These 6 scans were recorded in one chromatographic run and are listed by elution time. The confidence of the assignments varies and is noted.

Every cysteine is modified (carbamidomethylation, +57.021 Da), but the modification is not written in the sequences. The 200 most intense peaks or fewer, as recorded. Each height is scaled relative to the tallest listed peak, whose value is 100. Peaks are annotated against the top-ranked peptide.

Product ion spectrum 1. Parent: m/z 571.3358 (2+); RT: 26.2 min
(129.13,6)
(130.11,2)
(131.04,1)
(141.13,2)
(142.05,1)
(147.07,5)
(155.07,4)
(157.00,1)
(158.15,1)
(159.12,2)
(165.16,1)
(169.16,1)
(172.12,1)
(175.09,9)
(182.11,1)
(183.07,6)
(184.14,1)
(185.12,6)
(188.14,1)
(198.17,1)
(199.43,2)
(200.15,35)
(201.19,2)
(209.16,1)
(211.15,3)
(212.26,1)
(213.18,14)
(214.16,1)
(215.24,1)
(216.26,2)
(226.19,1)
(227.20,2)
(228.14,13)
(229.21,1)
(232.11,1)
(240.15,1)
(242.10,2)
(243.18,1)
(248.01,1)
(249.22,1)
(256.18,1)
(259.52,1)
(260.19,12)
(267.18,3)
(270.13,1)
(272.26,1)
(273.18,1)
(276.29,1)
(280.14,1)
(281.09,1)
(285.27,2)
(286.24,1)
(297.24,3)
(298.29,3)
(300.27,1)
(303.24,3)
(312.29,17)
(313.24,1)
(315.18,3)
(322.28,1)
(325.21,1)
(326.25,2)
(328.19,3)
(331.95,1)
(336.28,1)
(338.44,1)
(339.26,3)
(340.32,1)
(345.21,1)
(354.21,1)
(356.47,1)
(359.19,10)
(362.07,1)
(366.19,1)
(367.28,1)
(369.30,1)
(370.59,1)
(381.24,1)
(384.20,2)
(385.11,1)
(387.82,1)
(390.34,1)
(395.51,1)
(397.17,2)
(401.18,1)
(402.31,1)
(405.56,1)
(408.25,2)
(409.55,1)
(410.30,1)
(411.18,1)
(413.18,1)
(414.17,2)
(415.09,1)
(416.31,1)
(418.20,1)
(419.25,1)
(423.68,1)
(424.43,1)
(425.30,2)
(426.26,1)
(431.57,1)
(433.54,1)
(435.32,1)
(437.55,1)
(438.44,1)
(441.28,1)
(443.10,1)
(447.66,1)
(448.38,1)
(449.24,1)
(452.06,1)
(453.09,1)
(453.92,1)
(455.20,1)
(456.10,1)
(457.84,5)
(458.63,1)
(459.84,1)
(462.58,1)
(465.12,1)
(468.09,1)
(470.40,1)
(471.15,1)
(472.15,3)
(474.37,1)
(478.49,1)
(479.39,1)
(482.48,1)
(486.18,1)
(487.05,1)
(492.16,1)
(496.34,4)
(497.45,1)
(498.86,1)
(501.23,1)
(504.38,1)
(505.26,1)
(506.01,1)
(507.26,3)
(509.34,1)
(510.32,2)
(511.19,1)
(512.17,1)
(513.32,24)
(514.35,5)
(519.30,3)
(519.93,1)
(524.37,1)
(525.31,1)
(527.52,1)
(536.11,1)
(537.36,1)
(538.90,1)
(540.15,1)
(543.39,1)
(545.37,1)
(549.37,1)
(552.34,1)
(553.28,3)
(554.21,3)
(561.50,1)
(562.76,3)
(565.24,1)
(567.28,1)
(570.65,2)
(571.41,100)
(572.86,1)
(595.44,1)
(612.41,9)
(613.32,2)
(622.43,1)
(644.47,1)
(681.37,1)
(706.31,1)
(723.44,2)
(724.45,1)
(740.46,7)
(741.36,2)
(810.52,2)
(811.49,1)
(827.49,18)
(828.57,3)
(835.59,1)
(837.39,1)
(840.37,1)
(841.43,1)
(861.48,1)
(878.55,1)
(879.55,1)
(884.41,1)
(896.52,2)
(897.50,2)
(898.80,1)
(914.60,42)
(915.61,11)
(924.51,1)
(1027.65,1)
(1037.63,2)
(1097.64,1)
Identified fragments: 175.09 -> y1 +R, 303.24 -> y2 +K, 416.31 -> y3 +L, 513.32 -> y4 +P, 612.41 -> y5 +V, 740.46 -> y6 +Q, 827.49 -> y7 +S, 914.60 -> y8 +S, 457.84 -> y8 2+, 1027.65 -> y9 +L, 228.14 -> b2 +NL, 315.18 -> b3 +S, 496.34 -> y4-NH3, 723.44 -> y6-NH3, 810.52 -> y7-NH3, 896.52 -> y8-H2O, 897.50 -> y8-NH3, 211.15 -> b2-NH3, 384.20 -> b4-H2O, 512.17 -> b5-H2O, 200.15 -> a2, 497.45 -> y4-NH3 isotope, 613.32 -> y5 isotope, 724.45 -> y6-NH3 isotope, 741.36 -> y6 isotope, 811.49 -> y7-NH3 isotope, 828.57 -> y7 isotope, 915.61 -> y8 isotope
Putative IDs:
- NLSSQVPLKR [99%]
Modified residues: none
Calculated mass: 1140.6615 Da
Source protein: DNA-dependent protein kinase catalytic subunit (PRKDC, P78527)
Position in protein: 3150-3159
Species: Homo sapiens

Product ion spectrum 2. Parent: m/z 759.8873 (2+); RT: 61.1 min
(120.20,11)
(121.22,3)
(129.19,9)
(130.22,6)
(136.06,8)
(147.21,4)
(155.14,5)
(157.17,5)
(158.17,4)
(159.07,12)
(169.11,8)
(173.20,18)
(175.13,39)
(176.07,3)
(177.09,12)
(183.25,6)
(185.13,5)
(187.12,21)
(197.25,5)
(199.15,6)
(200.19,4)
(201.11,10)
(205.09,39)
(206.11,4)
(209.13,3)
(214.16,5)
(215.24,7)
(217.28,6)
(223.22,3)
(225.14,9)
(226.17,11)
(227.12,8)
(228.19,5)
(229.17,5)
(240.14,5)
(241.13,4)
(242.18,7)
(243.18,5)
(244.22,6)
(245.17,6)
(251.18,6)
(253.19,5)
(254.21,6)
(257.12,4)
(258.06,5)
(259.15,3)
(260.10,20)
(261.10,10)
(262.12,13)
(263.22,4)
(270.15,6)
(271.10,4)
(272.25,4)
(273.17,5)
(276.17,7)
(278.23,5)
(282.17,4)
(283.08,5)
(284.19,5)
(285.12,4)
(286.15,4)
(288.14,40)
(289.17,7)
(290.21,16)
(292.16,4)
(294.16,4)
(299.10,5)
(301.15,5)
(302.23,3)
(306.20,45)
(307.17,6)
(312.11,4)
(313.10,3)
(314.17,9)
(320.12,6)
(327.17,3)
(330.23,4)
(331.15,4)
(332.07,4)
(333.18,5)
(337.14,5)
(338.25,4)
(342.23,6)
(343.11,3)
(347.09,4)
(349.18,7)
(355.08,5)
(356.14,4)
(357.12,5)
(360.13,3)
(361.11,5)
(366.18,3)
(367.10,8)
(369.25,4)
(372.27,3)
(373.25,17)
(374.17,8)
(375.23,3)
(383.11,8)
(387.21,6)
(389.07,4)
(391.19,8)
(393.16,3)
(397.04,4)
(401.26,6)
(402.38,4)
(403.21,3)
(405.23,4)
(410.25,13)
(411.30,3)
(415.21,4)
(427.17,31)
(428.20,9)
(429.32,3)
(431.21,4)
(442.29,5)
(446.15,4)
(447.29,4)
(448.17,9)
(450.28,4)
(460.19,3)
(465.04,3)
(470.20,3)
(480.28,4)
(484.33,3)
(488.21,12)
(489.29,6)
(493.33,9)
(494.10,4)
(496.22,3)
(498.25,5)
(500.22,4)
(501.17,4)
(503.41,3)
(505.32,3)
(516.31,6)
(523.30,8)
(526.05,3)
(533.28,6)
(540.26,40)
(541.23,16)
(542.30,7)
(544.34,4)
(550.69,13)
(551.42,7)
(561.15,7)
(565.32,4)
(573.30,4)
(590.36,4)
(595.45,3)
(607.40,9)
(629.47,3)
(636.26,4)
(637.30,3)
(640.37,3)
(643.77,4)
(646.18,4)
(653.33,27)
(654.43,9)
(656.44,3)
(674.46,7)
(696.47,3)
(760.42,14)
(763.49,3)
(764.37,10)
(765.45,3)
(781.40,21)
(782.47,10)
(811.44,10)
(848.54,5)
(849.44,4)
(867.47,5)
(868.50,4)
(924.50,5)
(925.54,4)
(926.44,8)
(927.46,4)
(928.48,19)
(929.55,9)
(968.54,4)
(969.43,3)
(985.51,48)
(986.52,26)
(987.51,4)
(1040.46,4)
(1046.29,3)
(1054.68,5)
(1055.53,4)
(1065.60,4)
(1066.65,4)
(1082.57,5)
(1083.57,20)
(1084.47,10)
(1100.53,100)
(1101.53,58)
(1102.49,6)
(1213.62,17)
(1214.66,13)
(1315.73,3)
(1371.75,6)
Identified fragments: 175.13 -> y1 +R, 290.21 -> y2 +D, 427.17 -> y3 +H, 540.26 -> y4 +L, 653.33 -> y5 +I, 781.40 -> y6 +Q, 928.48 -> y7 +F, 985.51 -> y8 +G, 493.33 -> y8 2+, 1100.53 -> y9 +N[Deamidated], 550.69 -> y9 2+, 1213.62 -> y10 +L, 607.40 -> y10 2+, 1371.75 -> y12 +GT, 205.09 -> b2 +FG, 306.20 -> b3 +T, 410.25 -> y3-NH3, 523.30 -> y4-NH3, 764.37 -> y6-NH3, 1082.57 -> y9-H2O, 1083.57 -> y9-NH3, 187.12 -> b2-H2O, 288.14 -> b3-H2O, 401.26 -> b4-H2O, 516.31 -> b5-H2O, 573.30 -> b6-H2O, 177.09 -> a2, 278.23 -> a3, 411.30 -> y3-NH3 isotope, 428.20 -> y3 isotope, 541.23 -> y4 isotope, 654.43 -> y5 isotope, 765.45 -> y6-NH3 isotope, 782.47 -> y6 isotope, 929.55 -> y7 isotope, 986.52 -> y8 isotope, 1084.47 -> y9-NH3 isotope, 1101.53 -> y9 isotope, 1214.66 -> y10 isotope
Putative IDs:
- FGTLN[Deamidated]GFQILHDR [99%]
Modified residues: deamidation on N5
Calculated mass: 1517.7627 Da

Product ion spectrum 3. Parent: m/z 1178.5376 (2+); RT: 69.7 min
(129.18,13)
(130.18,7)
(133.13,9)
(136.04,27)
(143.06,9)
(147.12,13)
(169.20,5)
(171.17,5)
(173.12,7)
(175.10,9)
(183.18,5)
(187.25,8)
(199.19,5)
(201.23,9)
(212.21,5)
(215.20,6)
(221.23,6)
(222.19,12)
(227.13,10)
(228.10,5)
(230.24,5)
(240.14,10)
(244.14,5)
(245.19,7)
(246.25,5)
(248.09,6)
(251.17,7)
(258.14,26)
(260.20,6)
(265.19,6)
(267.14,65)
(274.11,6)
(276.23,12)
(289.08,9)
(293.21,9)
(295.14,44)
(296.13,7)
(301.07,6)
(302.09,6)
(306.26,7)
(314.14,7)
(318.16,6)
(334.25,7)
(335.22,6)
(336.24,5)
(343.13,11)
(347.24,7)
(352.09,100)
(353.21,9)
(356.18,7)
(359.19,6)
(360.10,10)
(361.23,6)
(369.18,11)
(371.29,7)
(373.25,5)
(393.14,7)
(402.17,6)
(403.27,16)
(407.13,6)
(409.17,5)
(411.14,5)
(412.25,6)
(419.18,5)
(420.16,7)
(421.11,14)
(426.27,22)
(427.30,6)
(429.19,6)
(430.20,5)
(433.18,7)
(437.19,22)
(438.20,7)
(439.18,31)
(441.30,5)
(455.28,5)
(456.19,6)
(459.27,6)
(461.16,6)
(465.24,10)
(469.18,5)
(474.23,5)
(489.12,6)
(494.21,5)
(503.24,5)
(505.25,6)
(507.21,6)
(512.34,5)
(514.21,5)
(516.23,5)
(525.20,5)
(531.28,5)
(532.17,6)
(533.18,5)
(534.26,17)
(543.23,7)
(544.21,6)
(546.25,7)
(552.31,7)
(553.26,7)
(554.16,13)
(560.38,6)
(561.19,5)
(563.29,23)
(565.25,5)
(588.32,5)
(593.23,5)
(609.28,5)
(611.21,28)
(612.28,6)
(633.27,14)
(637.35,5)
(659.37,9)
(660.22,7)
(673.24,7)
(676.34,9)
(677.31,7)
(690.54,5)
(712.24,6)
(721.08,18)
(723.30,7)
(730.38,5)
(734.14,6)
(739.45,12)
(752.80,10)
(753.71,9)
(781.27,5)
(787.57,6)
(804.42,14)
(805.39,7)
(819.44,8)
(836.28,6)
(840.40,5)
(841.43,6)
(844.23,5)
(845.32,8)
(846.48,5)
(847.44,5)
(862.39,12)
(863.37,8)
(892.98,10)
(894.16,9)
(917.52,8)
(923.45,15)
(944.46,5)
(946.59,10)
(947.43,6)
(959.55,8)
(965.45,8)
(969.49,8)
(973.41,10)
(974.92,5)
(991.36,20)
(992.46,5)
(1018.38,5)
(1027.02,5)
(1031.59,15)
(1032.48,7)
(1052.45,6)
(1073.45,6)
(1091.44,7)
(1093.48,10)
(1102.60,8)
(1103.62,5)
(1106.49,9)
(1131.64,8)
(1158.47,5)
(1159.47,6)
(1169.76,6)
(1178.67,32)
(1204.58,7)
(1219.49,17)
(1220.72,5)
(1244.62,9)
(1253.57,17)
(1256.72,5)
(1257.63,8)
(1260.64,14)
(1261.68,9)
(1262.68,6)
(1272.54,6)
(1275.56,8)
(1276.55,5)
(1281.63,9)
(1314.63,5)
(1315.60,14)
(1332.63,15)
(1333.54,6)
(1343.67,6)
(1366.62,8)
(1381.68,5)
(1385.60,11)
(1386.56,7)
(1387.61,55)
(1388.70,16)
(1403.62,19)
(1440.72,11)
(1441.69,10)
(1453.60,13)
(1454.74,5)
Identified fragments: 147.12 -> y1 +K, 276.23 -> y2 +E, 439.18 -> y3 +Y, 554.16 -> y4 +D, 611.21 -> y5 +G, 739.45 -> y6 +K, 840.40 -> y7 +T, 969.49 -> y8 +E, 1106.49 -> y9 +D[Cation:Na], 1219.49 -> y10 +L, 1332.63 -> y11 +I, 1403.62 -> y12 +A, 946.59 -> y16 2+, 1031.59 -> y18 2+ +GI, 295.14 -> b2 +MY, 352.09 -> b3 +G, 465.24 -> b4 +I, 1387.61 -> b12, 258.14 -> y2-H2O, 593.23 -> y5-H2O, 1314.63 -> y11-H2O, 1315.60 -> y11-NH3, 1385.60 -> y12-H2O, 534.26 -> b5-H2O, 267.14 -> a2, 437.19 -> a4, 637.35 -> a6, 136.04 -> imm Y, 353.21 -> b3 isotope, 612.28 -> y5 isotope, 1333.54 -> y11 isotope, 1388.70 -> b12 isotope
Putative IDs:
- MYGISLCQAILDETKGDYEK plus a sodium ion in place of a proton (+21.982 Da), site not determined [90%]
Source protein: Annexin A1 (ANXA1, P04083)
Position in protein: 318-337
Species: Homo sapiens

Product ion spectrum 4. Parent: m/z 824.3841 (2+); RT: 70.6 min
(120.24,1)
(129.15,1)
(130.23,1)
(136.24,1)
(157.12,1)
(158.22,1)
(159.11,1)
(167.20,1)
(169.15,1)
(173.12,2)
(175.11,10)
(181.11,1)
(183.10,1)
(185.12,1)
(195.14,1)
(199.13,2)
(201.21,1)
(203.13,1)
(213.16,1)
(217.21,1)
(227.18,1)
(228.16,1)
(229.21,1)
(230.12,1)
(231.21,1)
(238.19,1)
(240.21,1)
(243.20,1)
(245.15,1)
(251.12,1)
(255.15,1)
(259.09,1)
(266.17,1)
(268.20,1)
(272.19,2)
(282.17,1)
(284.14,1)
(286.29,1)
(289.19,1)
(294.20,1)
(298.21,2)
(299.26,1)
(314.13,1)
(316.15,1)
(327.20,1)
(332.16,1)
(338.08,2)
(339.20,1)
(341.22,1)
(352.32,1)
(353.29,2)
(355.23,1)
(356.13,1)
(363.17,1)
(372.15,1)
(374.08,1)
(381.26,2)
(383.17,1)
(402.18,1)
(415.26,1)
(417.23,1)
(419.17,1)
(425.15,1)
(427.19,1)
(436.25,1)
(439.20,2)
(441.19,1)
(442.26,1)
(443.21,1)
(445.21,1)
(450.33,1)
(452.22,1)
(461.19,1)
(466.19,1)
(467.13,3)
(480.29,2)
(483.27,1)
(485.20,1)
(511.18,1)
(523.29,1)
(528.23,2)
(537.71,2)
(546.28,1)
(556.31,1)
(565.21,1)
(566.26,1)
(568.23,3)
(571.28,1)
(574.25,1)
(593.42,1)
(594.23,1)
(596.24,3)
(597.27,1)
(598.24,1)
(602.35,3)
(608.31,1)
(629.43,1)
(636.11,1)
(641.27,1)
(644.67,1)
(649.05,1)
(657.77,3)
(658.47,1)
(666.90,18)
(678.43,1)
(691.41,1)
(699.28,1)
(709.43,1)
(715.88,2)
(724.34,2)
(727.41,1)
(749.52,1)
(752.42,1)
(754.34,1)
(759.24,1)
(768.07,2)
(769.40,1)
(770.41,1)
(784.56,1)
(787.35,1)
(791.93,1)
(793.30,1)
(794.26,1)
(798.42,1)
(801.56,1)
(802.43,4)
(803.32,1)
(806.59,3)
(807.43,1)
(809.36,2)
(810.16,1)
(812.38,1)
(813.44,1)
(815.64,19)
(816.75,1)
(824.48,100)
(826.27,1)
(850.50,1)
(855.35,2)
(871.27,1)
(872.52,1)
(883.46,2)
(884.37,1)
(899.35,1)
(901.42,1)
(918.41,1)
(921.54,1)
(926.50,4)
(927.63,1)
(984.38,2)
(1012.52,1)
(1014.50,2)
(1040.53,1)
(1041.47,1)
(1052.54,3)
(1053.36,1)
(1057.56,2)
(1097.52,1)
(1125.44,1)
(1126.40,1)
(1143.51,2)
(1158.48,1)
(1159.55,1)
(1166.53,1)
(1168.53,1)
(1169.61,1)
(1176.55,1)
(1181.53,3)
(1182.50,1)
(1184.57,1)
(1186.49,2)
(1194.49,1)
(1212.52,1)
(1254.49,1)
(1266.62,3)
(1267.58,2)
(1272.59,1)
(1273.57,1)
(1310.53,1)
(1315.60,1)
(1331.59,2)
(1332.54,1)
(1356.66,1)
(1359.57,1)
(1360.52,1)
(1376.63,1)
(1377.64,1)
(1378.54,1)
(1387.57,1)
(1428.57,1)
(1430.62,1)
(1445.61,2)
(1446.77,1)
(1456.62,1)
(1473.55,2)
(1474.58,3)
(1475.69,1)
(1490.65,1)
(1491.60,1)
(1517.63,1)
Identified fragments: 175.11 -> y1 +R, 289.19 -> y2 +N, 436.25 -> y3 +F, 523.29 -> y4 +S, 749.52 -> y6 +IL, 850.50 -> y7 +T, 921.54 -> y8 +A, 1052.54 -> y9 +M, 1181.53 -> y10 +E, 724.34 -> y12 2+ +D[Cation:Na]E, 768.07 -> y13 2+ +S, 338.08 -> b3 +LSD[Cation:Na], 467.13 -> b4 +E, 596.24 -> b5 +E, 899.35 -> b8 +MAT, 1125.44 -> b10 +IL, 1212.52 -> b11 +S, 1359.57 -> b12 +F, 1473.55 -> b13 +N, 157.12 -> y1-H2O, 272.19 -> y2-NH3, 419.17 -> y3-NH3, 1430.62 -> y12-NH3, 1517.63 -> y13-NH3, 183.10 -> b2-H2O, 1194.49 -> b11-H2O, 1456.62 -> b13-NH3, 173.12 -> a2, 439.20 -> a4, 568.23 -> a5, 699.28 -> a6, 984.38 -> a9, 1331.59 -> a12, 1445.61 -> a13, 815.64 -> precursor-H2O 2+, 597.27 -> b5 isotope, 1053.36 -> y9 isotope, 1126.40 -> b10 isotope, 1182.50 -> y10 isotope, 1360.52 -> b12 isotope
Putative IDs:
- LSDEEMATILSFNR and a sodium ion in place of a proton (+21.982 Da), position not fixed by the fragments [90%]

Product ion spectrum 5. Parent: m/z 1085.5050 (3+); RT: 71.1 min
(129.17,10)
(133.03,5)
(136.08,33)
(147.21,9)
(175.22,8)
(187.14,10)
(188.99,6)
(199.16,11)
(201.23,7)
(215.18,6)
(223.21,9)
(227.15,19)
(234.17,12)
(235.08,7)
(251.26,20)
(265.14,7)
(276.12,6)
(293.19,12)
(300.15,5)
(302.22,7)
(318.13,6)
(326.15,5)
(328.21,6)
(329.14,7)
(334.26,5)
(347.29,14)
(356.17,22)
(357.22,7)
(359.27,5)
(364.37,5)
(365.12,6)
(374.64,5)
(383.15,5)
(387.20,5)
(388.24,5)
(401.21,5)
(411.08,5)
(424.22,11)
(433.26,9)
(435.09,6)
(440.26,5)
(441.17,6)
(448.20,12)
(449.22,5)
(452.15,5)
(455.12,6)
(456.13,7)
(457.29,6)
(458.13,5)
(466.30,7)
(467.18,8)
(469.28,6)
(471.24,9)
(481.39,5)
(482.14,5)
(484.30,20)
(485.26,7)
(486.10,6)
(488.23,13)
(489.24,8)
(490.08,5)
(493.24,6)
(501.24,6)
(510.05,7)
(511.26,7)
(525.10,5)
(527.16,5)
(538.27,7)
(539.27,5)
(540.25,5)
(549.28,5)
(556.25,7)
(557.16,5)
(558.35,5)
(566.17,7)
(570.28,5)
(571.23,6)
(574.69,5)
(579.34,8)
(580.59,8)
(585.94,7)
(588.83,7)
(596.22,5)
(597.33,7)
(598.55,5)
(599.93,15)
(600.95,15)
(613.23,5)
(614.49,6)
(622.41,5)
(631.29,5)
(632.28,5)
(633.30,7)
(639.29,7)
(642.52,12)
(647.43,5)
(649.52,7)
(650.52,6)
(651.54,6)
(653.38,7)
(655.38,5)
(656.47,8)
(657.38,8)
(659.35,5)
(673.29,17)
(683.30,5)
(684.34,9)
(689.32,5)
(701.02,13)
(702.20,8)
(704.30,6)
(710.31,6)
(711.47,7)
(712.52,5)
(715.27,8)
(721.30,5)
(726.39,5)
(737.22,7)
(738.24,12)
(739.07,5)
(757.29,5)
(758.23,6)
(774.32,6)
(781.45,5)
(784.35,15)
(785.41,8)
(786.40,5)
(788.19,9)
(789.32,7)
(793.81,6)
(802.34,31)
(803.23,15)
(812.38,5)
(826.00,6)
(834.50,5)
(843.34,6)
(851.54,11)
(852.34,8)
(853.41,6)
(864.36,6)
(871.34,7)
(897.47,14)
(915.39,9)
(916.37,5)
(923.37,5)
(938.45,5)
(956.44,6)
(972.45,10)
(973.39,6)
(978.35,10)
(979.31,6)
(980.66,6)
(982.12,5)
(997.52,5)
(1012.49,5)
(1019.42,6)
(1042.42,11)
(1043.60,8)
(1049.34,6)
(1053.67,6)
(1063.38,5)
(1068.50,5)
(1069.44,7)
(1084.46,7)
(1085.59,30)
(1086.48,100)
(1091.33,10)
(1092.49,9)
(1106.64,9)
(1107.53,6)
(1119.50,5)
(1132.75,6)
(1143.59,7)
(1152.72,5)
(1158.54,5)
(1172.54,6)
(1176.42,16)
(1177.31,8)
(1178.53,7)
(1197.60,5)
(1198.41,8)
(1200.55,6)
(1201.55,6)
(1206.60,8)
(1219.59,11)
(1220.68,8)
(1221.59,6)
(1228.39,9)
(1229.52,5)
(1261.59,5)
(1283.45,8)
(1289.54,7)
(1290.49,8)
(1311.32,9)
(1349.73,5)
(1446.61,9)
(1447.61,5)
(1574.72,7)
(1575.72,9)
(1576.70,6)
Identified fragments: none made
Putative IDs: no reliable match

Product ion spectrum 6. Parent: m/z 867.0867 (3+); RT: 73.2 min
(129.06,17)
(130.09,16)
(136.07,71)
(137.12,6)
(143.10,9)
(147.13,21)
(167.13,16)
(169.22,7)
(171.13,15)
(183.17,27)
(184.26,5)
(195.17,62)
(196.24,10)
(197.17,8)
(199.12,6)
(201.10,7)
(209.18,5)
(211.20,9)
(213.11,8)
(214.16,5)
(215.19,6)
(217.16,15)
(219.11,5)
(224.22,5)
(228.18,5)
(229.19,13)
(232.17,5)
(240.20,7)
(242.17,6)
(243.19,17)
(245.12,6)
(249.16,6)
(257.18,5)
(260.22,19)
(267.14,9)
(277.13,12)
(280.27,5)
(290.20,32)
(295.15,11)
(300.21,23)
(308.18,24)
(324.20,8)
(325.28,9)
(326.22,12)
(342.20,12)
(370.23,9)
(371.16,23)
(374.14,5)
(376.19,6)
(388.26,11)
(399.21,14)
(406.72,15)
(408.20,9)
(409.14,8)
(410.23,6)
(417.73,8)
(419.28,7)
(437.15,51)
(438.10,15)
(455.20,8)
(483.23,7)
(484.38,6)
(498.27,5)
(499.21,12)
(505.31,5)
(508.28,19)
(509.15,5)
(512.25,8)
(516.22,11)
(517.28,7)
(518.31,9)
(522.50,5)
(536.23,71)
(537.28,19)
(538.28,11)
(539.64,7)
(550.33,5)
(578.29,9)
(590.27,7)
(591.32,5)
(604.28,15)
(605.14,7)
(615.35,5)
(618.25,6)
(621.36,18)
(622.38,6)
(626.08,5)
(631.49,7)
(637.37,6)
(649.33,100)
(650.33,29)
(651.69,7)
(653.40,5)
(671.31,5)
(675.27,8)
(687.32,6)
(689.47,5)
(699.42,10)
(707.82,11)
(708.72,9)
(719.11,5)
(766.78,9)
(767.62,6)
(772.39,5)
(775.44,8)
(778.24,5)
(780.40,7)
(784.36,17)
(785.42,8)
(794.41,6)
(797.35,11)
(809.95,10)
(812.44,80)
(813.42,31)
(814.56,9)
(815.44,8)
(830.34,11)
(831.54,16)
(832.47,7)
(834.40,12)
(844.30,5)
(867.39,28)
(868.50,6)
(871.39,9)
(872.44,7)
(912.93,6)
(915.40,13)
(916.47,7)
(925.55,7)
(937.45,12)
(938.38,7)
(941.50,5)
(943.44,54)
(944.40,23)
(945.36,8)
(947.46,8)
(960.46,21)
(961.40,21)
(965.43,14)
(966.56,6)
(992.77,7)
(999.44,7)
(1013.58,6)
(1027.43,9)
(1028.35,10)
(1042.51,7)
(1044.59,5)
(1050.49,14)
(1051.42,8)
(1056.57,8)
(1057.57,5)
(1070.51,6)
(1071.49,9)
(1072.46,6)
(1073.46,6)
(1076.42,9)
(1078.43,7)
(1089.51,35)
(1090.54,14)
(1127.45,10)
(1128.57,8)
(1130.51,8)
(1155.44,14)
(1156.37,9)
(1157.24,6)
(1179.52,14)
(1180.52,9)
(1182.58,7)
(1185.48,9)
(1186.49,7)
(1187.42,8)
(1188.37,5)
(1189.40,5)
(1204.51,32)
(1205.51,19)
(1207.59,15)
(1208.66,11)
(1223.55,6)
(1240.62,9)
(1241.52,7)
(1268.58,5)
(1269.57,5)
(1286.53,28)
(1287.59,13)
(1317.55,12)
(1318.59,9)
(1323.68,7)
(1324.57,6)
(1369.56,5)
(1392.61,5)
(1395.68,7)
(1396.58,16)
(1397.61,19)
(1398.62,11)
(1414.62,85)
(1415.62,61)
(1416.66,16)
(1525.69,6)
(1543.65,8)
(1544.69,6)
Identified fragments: 147.13 -> y1 +K, 260.22 -> y2 +L, 388.26 -> y3 +Q, 516.22 -> y4 +Q, 615.35 -> y5 +V, 775.44 -> y6 +C, 1204.51 -> y9 +D[Cation:Na]EY, 1317.55 -> y10 +I, 1414.62 -> y11 +P, 707.82 -> y11 2+, 1543.65 -> y12 +E, 772.39 -> y12 2+, 308.18 -> b3 +HGL, 437.15 -> b4 +E, 536.23 -> b5 +V, 649.33 -> b6 +I, 325.28 -> b6 2+, 812.44 -> b7 +Y, 406.72 -> b7 2+, 943.44 -> b8 +M, 1056.57 -> b9 +I, 1185.48 -> b10 +E, 1395.68 -> b12 +PI, 766.78 -> b13 2+ +D[Cation:Na], 831.54 -> b14 2+ +E, 912.93 -> b15 2+ +Y, 1042.51 -> b17 2+ +CV, 129.06 -> y1-H2O, 242.17 -> y2-H2O, 243.19 -> y2-NH3, 370.23 -> y3-H2O, 371.16 -> y3-NH3, 498.27 -> y4-H2O, 1050.49 -> y8-NH3, 1397.61 -> y11-NH3, 290.20 -> b3-H2O, 794.41 -> b7-H2O, 508.28 -> a5, 621.36 -> a6, 136.07 -> imm Y, 438.10 -> b4 isotope, 537.28 -> b5 isotope, 650.33 -> b6 isotope, 813.42 -> b7 isotope, 944.40 -> b8 isotope, 1051.42 -> y8-NH3 isotope, 1057.57 -> b9 isotope, 1205.51 -> y9 isotope, 1318.59 -> y10 isotope, 1398.62 -> y11-NH3 isotope, 1415.62 -> y11 isotope, 1544.69 -> y12 isotope
Putative IDs:
- HGLEVIYMIEPIDEYCVQQLK with a sodium ion in place of a proton (+21.982 Da) (unlocalised) [90%]
Source protein: Heat shock protein HSP 90-alpha (HSP90AA1, P07900)
Position in protein: 514-534
Species: Homo sapiens

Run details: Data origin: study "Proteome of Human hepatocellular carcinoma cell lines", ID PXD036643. Organism: Homo sapiens. Proteomic profiling of nine commonly used hepatocellular carcinoma cell lines, with each cell line's digest fractionated by high-pH reversed-phase chromatography into six fractions and analysed by data-dependent LC-MS/MS. The aim is a proteome overview of the cell lines and a spectral library for DIA quantification. The runs here are the six fractions of one replicate of the HCCLM3 cell line. Sample conditions: run type: fraction series; strain: HCCLM3; material: cultured cells; health: hepatocellular carcinoma; medium: DMEM with 10% fetal bovine serum; extract: whole-cell lysate tryptic peptides, high-pH reversed-phase fractionated; fraction: 5. Peptides were generated by digestion with trypsin. Which instrument and fragmentation? Q Exactive HF and HCD. Fragments were measured at unit resolution, so match them within 0.5 m/z.